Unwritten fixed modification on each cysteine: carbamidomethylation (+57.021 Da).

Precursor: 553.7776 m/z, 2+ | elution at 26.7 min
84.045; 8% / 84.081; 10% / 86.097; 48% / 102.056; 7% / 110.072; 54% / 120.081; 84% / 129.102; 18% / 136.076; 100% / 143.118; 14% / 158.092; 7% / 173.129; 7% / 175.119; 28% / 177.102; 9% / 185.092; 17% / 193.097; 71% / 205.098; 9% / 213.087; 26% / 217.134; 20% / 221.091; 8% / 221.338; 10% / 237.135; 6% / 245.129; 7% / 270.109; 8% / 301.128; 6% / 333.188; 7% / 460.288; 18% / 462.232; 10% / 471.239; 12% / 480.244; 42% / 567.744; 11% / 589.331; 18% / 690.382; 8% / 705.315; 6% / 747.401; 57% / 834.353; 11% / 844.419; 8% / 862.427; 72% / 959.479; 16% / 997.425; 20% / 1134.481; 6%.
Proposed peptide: FPDGTEATLR (99%)
Modified residues: none
Precursor mass error: +0.2 ppm
Matched intensity: 57%
Backbone bonds with an ion: 7 of 9
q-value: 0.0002
Labelled peaks: 84.05 is Imm-E-H2O, 86.10 is Imm-L/I, 102.06 is Imm-E, 120.08 is Imm-F, 158.09 is y1-NH3, 175.12 is y1, 185.09 is int PD-CO, 213.09 is int PD, 217.13 is a2, 245.13 is b2, 270.11 is int PDG, 460.29 is y4, 471.24 is y9-H2O++, 480.24 is y9++, 589.33 is y5, 690.38 is y6, 747.40 is y7, 844.42 is y8-H2O, 862.43 is y8, 959.48 is y9

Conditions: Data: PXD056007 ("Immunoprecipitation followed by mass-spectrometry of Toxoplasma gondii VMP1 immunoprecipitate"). Sample: Toxoplasma gondii RH. The sample: strain: RH TIR1; material: tachyzoites grown in human foreskin fibroblasts; genotype: VMP1 auxin-inducible degron, HA-tagged; treatment: no auxin (IAA); time: 48 h post-infection; extract: anti-HA immunoprecipitate. Digestion of the proteins employed trypsin. Data were collected with HCD fragmentation on Q Exactive HF.